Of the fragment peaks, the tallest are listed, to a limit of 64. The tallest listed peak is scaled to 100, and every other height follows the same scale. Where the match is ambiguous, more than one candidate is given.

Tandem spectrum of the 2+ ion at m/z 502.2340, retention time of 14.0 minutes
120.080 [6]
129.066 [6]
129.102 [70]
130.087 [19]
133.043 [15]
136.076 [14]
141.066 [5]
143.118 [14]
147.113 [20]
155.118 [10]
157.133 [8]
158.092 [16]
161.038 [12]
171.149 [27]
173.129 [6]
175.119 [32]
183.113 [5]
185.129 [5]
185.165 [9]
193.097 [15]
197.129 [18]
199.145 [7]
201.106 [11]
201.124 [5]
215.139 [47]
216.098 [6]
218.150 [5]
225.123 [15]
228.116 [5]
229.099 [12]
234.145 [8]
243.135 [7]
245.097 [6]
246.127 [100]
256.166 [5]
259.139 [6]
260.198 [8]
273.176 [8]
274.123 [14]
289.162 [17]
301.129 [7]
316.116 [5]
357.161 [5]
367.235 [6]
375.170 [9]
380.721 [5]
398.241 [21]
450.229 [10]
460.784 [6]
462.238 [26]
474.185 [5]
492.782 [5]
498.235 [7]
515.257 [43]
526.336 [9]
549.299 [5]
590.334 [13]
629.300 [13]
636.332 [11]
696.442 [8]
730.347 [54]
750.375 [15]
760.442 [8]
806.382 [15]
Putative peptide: C[+57.0215]ITNPEGGR
ID confidence: 99%
Also possible: n/a
PTMs: carbamidomethylation on C1 | Formula: C39H66N14O15S | Calculated monoisotopic mass: 1002.4553 Da | Share of listed intensity explained: 35% | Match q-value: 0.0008 | Precursor neutral mass: 1002.453 Da
Assigned peaks:
y1	175.119
y3	289.162
y5	515.257
y6	629.300
y7	730.347
b2	274.123
b3	375.170
y1-NH3	158.092
y5-NH3	498.235
b3-H2O	357.161
a1	133.043
a2	246.127

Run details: Recorded for this sample: organism: Clostridium kluyveri-dominated enrichment culture; material: cell pellet; medium: mineral medium. Proteins were proteolysed with trypsin. Spectra were acquired by HCD fragmentation; the instrument was Q Exactive.